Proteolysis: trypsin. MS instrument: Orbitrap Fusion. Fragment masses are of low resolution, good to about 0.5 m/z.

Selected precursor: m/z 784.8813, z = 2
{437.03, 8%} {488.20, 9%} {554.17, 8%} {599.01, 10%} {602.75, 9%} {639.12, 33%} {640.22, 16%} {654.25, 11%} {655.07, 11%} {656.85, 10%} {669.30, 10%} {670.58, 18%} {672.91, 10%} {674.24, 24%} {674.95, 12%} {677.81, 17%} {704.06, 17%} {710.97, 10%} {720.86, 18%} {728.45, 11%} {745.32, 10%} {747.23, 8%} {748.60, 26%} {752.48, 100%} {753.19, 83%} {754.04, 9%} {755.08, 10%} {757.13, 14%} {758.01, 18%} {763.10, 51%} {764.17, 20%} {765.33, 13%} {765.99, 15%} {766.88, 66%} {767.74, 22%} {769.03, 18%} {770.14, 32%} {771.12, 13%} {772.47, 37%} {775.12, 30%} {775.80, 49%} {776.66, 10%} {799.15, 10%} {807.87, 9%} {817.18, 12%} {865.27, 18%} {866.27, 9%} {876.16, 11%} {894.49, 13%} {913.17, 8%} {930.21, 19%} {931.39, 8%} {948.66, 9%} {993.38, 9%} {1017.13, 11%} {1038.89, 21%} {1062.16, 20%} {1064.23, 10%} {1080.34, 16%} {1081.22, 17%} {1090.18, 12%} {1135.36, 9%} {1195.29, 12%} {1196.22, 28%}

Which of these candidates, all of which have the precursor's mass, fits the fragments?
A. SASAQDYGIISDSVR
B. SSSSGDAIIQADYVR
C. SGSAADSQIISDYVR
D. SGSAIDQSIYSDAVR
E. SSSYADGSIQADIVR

Final answer: C, SGSAADSQIISDYVR. The counts of b and y ions that match are 0 for A, 3 for B, 12 for C, 2 for D and 2 for E.

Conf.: almost certain, 99%
Ions assigned: 437.03 = y3 +YVR | 639.12 = y5 +SD | 752.48 = y6 +I | 865.27 = y7 +I | 993.38 = y8 +Q | 1080.34 = y9 +S | 1195.29 = y10 +D | 669.30 = y12 2+ +AA | 704.06 = b8 | 817.18 = b9 +I | 930.21 = b10 +I | 799.15 = b9-H2O | 913.17 = b10-NH3 | 775.80 = precursor-H2O 2+ | 640.22 = y5 13C | 866.27 = y7 13C | 931.39 = b10 13C